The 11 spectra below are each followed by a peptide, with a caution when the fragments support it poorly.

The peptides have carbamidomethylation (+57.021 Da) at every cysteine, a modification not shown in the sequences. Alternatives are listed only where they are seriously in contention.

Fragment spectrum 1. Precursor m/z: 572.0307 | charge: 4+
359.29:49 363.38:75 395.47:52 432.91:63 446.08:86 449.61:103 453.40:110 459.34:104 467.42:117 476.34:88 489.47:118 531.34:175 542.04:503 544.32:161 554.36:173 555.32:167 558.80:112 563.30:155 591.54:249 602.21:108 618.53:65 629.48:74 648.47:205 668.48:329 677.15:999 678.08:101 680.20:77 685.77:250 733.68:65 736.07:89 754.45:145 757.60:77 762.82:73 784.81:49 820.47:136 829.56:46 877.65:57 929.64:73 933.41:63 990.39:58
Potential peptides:
* DDSQKDMLGNVMAHLVENIR | fairly high, 90%
Mods: none; Formula: C94H157N29O33S2; Backbone bonds with an ion: 9 of 19; Order not fixed by the main ion series: S3-Q4, K5-M7, A13-V16, E17-R20
Fragment assignments:
531.34	y4
476.34	y8^2+
542.04	y9^2+ +M
591.54	y10^2+ +V
648.47	y11^2+ +N
432.91	y11^3+
677.15	y12^2+ +G
733.68	y13^2+ +L
489.47	y13^3+
685.77	y18^3+
446.08	b4
820.47	b7 +KDM
933.41	b8 +L
467.42	b8^2+
990.39	b9 +G
602.21	b11^2+ +NV

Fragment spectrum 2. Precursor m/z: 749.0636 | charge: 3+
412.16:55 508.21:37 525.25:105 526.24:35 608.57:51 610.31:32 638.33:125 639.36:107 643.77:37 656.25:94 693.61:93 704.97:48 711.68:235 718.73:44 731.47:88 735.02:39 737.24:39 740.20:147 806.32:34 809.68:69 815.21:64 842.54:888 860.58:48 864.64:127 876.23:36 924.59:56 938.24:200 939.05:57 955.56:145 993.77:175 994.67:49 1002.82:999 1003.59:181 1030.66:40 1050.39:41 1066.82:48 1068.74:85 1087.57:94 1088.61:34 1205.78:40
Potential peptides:
* IKEFVQDVAKYDEVYGLTK | high, 99%
Mods: none; Formula: C104H161N23O32; Backbone bonds with an ion: 11 of 18; Order not fixed by the main ion series: Q6-D7, V8-A9, E13-T18
Fragment assignments:
809.68	y7
924.59	y8 +D
1087.57	y9 +Y
608.57	y10^2+ +K
693.61	y12^2+ +VA
815.21	y14^2+ +QD
864.64	y15^2+ +V
938.24	y16^2+ +F
1002.82	y17^2+ +E
1066.82	y18^2+ +K
711.68	y18^3+
860.58	b7
1030.66	b9 +VA
1050.39	b18^2+
993.77	y17-H2O^2+
842.54	b7-H2O
1088.61	y9 iso1

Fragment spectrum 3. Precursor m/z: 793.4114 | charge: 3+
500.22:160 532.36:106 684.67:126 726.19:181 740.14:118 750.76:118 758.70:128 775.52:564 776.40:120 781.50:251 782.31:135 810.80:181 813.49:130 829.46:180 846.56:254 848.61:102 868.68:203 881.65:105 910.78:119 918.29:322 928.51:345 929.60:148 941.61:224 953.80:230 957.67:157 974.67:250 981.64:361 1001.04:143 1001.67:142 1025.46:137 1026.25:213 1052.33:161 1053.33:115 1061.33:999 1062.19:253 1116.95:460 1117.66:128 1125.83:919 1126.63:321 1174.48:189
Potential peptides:
* KEAGSAVDAVFESIQNSLAKGEK | high, 99%
Mods: none; Formula: C102H168N28O37; Backbone bonds with an ion: 12 of 22; Order not fixed by the main ion series: G4-S5, D8-A9, F11-I14, N16-L18, A19-E22
Fragment assignments:
532.36	y5
846.56	y8 +NSL
974.67	y9 +Q
726.19	y13^2+
775.52	y14^2+ +V
868.68	y16^2+ +DA
918.29	y17^2+ +V
953.80	y18^2+ +A
1025.46	y20^2+ +GS
1061.33	y21^2+ +A
1125.83	y22^2+ +E
829.46	b9
928.51	b10 +V
1116.95	b22^2+
1052.33	b21^2+ or y21-H2O^2+
929.60	b10 iso1

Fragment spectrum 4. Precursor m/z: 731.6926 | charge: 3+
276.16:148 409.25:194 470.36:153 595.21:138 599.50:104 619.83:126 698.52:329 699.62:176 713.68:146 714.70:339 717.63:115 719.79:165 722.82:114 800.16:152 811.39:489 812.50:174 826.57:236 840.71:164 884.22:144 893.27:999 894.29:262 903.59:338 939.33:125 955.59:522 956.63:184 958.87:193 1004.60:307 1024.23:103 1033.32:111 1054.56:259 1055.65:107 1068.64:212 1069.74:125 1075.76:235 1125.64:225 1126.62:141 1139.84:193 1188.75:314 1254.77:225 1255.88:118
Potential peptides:
* RAGINSVQELADKSEADMMK | high, 99%
Mods: none; Formula: C89H153N27O33S2; Backbone bonds with an ion: 12 of 19; Order not fixed by the main ion series: R1-S6, S14-E15, A16-D17
Fragment assignments:
409.25	y3 +MMK
595.21	y5 +AD
811.39	y7 +SE
470.36	y8^2+ +K
1054.56	y9 +D
1125.64	y10 +A
619.83	y11^2+ +L
599.50	b6
698.52	b7 +V
826.57	b8 +Q
955.59	b9 +E
1068.64	b10 +L
1139.84	b11 +A
1254.77	b12 +D
800.16	b15^2+ +KSE
893.27	b17^2+ +AD
958.87	b18^2+ +M
1024.23	b19^2+ +M
884.22	b17-H2O^2+
699.62	b7 iso1
812.50	y7 iso1
956.63	b9 iso1
1055.65	y9 iso1
1069.74	b10 iso1
1126.62	y10 iso1
1255.88	b12 iso1

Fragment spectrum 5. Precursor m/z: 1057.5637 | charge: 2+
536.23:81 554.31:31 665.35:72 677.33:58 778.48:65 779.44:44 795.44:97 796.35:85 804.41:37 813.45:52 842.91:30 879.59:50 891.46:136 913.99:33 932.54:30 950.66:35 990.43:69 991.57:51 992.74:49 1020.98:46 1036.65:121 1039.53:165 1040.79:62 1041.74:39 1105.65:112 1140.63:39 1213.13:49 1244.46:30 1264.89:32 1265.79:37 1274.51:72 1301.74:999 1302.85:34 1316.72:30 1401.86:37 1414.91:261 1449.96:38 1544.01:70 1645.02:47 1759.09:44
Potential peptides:
* QNINTELPVDVTICSGLIK | high, 99%
Mods: only the fixed ones; Formula: C91H156N24O31S; Backbone bonds with an ion: 9 of 18; Order not fixed by the main ion series: Q1-I3, P8-V9, T12-I13, C14-K19
Fragment assignments:
677.33	y6
891.46	y8 +TI
990.43	y9 +V
1105.65	y10 +D
1301.74	y12 +PV
1414.91	y13 +L
1544.01	y14 +E
1645.02	y15 +T
1759.09	y16 +N
813.45	b7
554.31	b5-NH3
795.44	b7-H2O
1302.85	y12 iso1

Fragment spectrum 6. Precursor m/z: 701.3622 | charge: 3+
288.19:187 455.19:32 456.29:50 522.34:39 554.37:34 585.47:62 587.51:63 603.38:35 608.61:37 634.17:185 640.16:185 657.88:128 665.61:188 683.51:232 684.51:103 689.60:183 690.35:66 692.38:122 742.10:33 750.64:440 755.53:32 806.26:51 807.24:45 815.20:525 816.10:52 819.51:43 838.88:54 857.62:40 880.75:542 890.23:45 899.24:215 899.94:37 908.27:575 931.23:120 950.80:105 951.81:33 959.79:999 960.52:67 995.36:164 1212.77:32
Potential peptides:
* LAGTMEGLNGDVIHKYDIR | high, 99%
Mods: none; Formula: C91H148N26O29S; Backbone bonds with an ion: 10 of 18; Order not fixed by the main ion series: G7-L8, G10-D11, V12-D17, I18-R19
Fragment assignments:
288.19	y2 +IR
522.34	y8^2+
608.61	y10^2+ +GD
665.61	y11^2+ +N
750.64	y13^2+ +GL
815.20	y14^2+ +E
880.75	y15^2+ +M
587.51	y15^3+
931.23	y16^2+ +T
959.79	y17^2+ +G
640.16	y17^3+
995.36	y18^2+ +A
603.38	b6
908.27	b17^2+
634.17	y17-H2O^3+
657.88	y18-H2O^3+
456.29	b5-H2O
950.80	y17-H2O^2+ or y17-NH3^2+

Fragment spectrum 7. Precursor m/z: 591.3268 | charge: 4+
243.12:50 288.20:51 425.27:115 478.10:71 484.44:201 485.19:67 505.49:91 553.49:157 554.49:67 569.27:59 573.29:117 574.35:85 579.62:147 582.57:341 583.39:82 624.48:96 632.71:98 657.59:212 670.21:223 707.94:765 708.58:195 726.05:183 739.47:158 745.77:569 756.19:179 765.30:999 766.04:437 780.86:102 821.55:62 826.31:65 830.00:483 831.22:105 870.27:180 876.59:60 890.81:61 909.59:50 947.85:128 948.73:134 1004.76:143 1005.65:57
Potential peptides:
* KILLDESIHGVFTGLDAQHLR | high, 99%
Mods: none; Formula: C106H172N30O31; Backbone bonds with an ion: 16 of 20; Order not fixed by the main ion series: S7-I8, G10-V11, F12-T13, L20-R21
Fragment assignments:
288.20	y2 +LR
425.27	y3 +H
553.49	y4 +Q
624.48	y5 +A
739.47	y6 +D
909.59	y8 +GL
579.62	y10^2+ +FT
657.59	y12^2+ +GV
726.05	y13^2+ +H
484.44	y13^3+
826.31	y15^2+ +SI
890.81	y16^2+ +E
632.71	y17^3+ +D
1004.76	y18^2+ +L
670.21	y18^3+
707.94	y19^3+ +L
745.77	y20^3+ +I
756.19	b14^2+
870.27	b16^2+ +LD
554.49	y4 iso1

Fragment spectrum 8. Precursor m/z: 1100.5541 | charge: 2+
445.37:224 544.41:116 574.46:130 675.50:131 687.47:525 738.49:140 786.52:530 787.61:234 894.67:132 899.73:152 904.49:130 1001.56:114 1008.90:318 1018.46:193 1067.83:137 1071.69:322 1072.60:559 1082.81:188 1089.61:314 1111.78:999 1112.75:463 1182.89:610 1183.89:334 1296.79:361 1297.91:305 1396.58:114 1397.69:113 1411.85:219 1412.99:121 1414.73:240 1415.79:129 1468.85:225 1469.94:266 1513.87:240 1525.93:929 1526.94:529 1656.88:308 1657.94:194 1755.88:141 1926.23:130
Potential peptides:
* LAIDMMGGDNAPDIVLEAVQK | high, 99%
Mods: none; Formula: C94H158N24O32S2; Backbone bonds with an ion: 14 of 20; Order not fixed by the main ion series: L1-A2, I3-D4, P12-D13, A18-K21
Fragment assignments:
445.37	y4
574.46	y5 +E
687.47	y6 +L
786.52	y7 +V
899.73	y8 +I
1111.78	y10 +PD
1182.89	y11 +A
1296.79	y12 +N
1411.85	y13 +D
1468.85	y14 +G
1525.93	y15 +G
1656.88	y16 +M
894.67	y17^2+ +M
1008.90	y19^2+ +ID
544.41	b5
675.50	b6 +M
904.49	b9 +GGD
1018.46	b10 +N
1089.61	b11 +A
1414.73	b14 +PDI
1513.87	b15 +V
1755.88	b17 +LE
1001.56	b10-NH3
1396.58	b14-H2O
787.61	y7 iso1
1112.75	y10 iso1
1183.89	y11 iso1
1297.91	y12 iso1
1412.99	y13 iso1
1415.79	b14 iso1
1526.94	y15 iso1
1657.94	y16 iso1

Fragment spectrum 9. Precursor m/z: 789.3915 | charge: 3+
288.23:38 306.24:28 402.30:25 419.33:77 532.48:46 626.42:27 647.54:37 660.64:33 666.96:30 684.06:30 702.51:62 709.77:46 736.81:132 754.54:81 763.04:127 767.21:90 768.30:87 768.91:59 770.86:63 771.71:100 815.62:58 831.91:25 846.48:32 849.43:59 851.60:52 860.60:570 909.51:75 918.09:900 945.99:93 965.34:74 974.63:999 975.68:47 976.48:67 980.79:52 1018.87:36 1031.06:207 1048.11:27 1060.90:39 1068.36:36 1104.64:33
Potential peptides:
* NCVICRKPHADLAHYEAVGR | low, 40%
* another sequence or form | low, 60%
Fragment assignments:
860.60	y15^2+
918.09	b15^2+

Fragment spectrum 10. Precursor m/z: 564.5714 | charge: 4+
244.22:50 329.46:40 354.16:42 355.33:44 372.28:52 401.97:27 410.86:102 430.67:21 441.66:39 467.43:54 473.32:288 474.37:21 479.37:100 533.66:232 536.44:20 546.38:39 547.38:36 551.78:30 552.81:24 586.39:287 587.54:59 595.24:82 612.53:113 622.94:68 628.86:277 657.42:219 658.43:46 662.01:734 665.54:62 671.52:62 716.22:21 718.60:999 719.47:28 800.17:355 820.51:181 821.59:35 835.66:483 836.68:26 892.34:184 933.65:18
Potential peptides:
* KKLEPQDIAEAVLYALTQPK | fairly high, 90%
Mods: none; Formula: C103H171N25O31; Backbone bonds with an ion: 8 of 19; Order not fixed by the main ion series: K1-A11, P19-K20
Fragment assignments:
244.22	y2 +PK
372.28	y3 +Q
473.32	y4 +T
586.39	y5 +L
657.42	y6 +A
820.51	y7 +Y
410.86	y7^2+
933.65	y8 +L
467.43	y8^2+
612.53	b11^2+
662.01	b12^2+ +V
718.60	b13^2+ +L
479.37	b13^3+
800.17	b14^2+ +Y
533.66	b14^3+
835.66	b15^2+ +A
892.34	b16^2+ +L
595.24	b16^3+
628.86	b17^3+ +T
355.33	y3-NH3
474.37	y4 iso1
587.54	y5 iso1
658.43	y6 iso1

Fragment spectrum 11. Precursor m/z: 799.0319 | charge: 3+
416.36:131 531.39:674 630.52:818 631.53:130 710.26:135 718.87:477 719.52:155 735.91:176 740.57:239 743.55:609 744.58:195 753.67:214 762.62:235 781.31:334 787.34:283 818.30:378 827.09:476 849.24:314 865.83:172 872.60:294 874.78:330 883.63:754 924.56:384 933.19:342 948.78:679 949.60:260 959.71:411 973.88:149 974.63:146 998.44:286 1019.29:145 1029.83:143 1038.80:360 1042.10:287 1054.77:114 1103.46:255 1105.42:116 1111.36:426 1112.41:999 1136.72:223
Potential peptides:
* TAFENSEHGYGNESELVDQIR | high, 99%
Mods: none; Formula: C101H151N29O39; Backbone bonds with an ion: 12 of 20; Order not fixed by the main ion series: T1-A2, N5-H8, G9-E13
Fragment assignments:
416.36	y3 +QIR
531.39	y4 +D
743.55	y6 +LV
872.60	y7 +E
959.71	y8 +S
740.57	y13^2+
973.88	y17^2+
1038.80	y18^2+ +E
1112.41	y19^2+ +F
718.87	b13^2+
762.62	b14^2+ +S
827.09	b15^2+ +E
883.63	b16^2+ +L
933.19	b17^2+ +V
1054.77	b19^2+ +DQ
1111.36	b20^2+ +I
630.52	y5 or y11^2+
744.58	y6 iso1

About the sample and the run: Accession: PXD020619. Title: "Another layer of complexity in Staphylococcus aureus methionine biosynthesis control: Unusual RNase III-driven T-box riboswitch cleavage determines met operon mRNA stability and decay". The sample derives from Staphylococcus aureus subsp. aureus str. Newman. The proteins underwent trypsin digestion. The fragment scans are low resolution (about ±0.5 m/z).